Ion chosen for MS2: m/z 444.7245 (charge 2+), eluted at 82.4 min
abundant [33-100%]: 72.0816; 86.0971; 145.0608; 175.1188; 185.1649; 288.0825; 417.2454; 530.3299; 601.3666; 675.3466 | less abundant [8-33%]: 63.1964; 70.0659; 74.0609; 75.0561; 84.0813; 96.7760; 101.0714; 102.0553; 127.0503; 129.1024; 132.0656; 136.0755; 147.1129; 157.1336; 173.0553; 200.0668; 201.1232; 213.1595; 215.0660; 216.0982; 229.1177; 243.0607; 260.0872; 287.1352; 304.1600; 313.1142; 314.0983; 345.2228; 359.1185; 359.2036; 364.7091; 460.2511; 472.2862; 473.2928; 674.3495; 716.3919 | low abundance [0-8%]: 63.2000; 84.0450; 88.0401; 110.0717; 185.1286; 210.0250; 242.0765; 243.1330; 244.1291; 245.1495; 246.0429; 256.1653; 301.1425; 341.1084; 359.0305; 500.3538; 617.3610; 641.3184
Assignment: (+57.02)-DDALIER, moderate / D(+57.02)DALIER, very low
Same sequence; the site is what is uncertain.
Peak labels, taking the likeliest candidate: y1 = 175.1188, y2 = 304.1600, y3 = 417.2454, y4 = 530.3299, y5 = 601.3666, y6 = 716.3919, b1 = 173.0553, b2 = 288.0825, b3 = 359.1185, y2-NH3 = 287.1352, b3-H2O = 341.1084, a1 = 145.0608, a2 = 260.0872, int AL-CO = 157.1336, int AL = 185.1286, int IE = 243.1330, immonium E-H2O = 84.0450, immonium L/I = 86.0971, immonium D = 88.0401, immonium E = 102.0553

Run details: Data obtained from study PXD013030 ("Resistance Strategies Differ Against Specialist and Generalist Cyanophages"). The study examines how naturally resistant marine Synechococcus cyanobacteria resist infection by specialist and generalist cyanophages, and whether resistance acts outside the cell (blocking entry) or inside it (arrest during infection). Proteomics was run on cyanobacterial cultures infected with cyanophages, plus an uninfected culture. Proteins were digested with trypsin. Note that the data were acquired on Q Exactive with HCD fragmentation.